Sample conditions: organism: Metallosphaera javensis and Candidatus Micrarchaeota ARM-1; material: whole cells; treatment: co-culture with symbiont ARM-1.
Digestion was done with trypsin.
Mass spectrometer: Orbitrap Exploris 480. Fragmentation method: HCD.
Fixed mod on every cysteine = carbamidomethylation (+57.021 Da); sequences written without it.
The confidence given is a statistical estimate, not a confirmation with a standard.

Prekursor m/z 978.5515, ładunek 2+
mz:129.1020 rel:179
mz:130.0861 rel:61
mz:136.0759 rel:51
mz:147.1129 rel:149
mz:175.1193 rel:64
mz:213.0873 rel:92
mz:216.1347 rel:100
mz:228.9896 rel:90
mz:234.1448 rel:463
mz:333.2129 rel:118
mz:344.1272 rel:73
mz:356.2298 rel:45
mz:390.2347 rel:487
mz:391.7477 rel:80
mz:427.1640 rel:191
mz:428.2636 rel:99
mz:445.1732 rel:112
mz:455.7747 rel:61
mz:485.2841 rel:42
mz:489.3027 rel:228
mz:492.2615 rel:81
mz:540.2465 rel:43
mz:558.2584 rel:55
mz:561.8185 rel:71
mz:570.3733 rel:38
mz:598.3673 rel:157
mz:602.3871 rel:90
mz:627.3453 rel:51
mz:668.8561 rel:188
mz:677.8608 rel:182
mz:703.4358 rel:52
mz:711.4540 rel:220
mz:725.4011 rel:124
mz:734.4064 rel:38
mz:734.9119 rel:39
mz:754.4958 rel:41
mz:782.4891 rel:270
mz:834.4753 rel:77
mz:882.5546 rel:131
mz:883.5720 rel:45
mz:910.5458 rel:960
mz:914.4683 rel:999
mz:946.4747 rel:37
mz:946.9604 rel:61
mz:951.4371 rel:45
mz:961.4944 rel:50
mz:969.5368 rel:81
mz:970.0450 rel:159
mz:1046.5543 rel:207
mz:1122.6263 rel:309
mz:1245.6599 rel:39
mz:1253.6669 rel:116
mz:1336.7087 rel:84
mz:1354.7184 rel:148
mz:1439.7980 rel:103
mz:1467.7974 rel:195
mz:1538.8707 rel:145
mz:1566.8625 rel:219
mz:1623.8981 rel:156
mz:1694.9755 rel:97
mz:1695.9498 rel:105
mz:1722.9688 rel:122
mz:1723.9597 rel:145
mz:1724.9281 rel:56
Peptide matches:
- RVASAILAQPDMTLVGVSK: very strong
PTMs: none
Molecular formula: C85H150N24O26S
Calculated mass: 1955.0874 Da
Precursor mass error: +0.5 ppm
Matched intensity: 76%
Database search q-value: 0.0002
What each peak is: y1-H2O (129.1020), y1-NH3 (130.0861), y1 (147.1129), internal-PD (213.0873), y2-H2O (216.1347), y2 (234.1448), y3 (333.2129), internal-PDM (344.1272), y4 (390.2347), internal-PDMT (445.1732), b9++ (455.7747), b5 (485.2841), y5 (489.3027), internal-PDMTL (558.2584), b11++ (561.8185), a6 (570.3733), b6 (598.3673), y6 (602.3871), b13-H2O++ (668.8561), b13++ (677.8608), y7 (703.4358), b7 (711.4540), b14-H2O++ (725.4011), b14++ (734.4064), b14++ M+1 (734.9119), a8 (754.4958), b8 (782.4891), y8 (834.4753), a9 (882.5546), b9 (910.5458), precursor-H2O++ (969.5368), precursor-NH3++ (970.0450), y10 (1046.5543), b11 (1122.6263), y12 (1245.6599), b12 (1253.6669), b13-H2O (1336.7087), b13 (1354.7184), a14 (1439.7980), b14 (1467.7974), a15 (1538.8707), b15 (1566.8625), b16 (1623.8981), b17 (1722.9688), b17 M+1 (1723.9597)